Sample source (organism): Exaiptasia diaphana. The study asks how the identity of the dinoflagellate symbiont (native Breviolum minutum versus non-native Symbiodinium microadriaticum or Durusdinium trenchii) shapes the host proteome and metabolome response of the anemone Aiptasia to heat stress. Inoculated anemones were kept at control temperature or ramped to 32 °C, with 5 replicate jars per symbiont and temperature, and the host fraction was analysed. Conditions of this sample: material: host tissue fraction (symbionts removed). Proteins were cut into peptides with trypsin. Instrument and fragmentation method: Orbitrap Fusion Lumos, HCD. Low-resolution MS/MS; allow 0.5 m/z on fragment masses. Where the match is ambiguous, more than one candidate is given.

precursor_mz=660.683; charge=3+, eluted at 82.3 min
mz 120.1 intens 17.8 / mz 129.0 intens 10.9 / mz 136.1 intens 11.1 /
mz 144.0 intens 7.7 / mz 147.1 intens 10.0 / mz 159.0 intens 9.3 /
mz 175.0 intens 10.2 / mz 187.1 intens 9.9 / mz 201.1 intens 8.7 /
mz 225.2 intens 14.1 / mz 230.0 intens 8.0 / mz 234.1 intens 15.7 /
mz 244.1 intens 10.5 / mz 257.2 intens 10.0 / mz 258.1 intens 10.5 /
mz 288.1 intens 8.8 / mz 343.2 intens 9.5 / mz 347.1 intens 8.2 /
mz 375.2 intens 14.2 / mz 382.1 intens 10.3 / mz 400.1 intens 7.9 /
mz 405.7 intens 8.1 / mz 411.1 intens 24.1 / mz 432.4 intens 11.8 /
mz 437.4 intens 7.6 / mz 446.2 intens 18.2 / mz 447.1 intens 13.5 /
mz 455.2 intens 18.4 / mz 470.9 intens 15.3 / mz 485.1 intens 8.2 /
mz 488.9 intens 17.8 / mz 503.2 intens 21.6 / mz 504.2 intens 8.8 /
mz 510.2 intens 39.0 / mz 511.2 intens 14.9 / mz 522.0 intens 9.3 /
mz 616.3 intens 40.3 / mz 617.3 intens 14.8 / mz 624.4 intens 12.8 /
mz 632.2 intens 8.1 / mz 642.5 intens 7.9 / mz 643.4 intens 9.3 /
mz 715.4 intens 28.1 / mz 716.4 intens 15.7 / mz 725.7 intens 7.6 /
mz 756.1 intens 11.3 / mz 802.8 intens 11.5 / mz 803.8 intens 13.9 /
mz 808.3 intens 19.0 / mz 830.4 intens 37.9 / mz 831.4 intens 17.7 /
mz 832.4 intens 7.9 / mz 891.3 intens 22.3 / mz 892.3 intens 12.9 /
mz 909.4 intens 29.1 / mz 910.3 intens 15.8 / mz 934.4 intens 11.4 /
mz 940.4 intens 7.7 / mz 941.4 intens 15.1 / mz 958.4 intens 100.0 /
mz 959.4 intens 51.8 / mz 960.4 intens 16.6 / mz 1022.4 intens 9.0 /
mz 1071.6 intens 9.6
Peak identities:
* 175.0 = y(1) +R
* 288.1 = y(2) +I
* 375.2 = y(3) +S
* 503.2 = y(4) +Q
* 616.3 = y(5) +L
* 715.4 = y(6) +V
* 830.4 = y(7) +D
* 958.4 = y(8) +Q
* 1071.6 = y(9) +I
* 411.1 = b(3) +SHW
* 510.2 = b(4) +V
* 808.3 = b(7) +PSN
* 909.4 = b(8) +T
* 455.2 = b(8)(2+)
* 1022.4 = b(9) +I
* 803.8 = b(14)(2+)
* 940.4 = y(8)-18
* 941.4 = y(8)-17
* 446.2 = b(8)-18(2+)
* 624.4 = b(11)-18(2+)
* 159.0 = imm. W
* 504.2 = y(4) iso1
* 511.2 = b(4) iso1
* 617.3 = y(5) iso1
* 716.4 = y(6) iso1
* 831.4 = y(7) iso1
* 910.3 = b(8) iso1
* 959.4 = y(8) iso1
Putative peptide: SHWVPSNTIQDVLQSIR
Match probability: 99%
Could also be: none in contention
Modifications: none
Formula: C87H138N26O27
Share of listed intensity explained: 61%
Bond coverage: 12 of 16
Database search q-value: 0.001
Species: Exaiptasia diaphana